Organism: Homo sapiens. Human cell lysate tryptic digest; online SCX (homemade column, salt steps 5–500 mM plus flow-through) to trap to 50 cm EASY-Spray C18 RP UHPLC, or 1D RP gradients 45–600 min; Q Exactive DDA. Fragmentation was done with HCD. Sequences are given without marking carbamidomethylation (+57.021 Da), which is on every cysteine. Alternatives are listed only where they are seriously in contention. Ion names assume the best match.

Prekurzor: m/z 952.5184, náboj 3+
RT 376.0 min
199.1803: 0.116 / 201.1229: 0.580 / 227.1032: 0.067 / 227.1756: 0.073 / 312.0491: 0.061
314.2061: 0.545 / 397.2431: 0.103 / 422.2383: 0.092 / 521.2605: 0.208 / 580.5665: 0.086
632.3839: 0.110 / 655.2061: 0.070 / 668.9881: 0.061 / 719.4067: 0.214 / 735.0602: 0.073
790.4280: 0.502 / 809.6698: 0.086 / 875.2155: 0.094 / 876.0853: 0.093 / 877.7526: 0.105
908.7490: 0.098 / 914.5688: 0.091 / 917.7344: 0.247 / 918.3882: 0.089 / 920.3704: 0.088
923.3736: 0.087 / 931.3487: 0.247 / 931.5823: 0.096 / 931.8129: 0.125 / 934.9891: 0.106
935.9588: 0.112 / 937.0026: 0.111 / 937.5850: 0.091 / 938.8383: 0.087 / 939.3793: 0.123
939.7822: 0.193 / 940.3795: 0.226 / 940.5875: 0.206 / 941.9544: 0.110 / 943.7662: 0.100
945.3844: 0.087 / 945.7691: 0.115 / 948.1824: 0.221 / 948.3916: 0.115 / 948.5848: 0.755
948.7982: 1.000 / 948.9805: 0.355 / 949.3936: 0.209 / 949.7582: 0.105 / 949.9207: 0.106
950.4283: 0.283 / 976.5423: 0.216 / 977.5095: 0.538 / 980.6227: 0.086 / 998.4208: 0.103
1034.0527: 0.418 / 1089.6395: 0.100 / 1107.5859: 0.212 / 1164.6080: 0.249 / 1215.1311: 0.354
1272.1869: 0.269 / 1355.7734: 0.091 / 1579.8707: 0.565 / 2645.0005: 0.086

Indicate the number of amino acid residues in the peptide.
It contains 26 residues.

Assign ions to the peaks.
422.24 -> y3+ +FQK; 719.41 -> y6+ +SPL; 976.54 -> y9+ +GTV; 790.43 -> y15++; 977.51 -> y18++ +CTL; 1034.05 -> y19++ +L; 1107.59 -> y20++ +F; 1164.61 -> y21++ +N; 1215.13 -> y22++ +T; 201.12 -> b2+ +SI; 314.21 -> b3+ +L; 397.24 -> int. VSPL

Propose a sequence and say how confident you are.
SILLTNFLCTLPAGHQIGTVSPLFQK
Match confidence: 99%

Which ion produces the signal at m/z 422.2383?
Identity of m/z 422.2383: y3+ - the last 3 residues (FQK), charge 1+.

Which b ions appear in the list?
b2 and b3.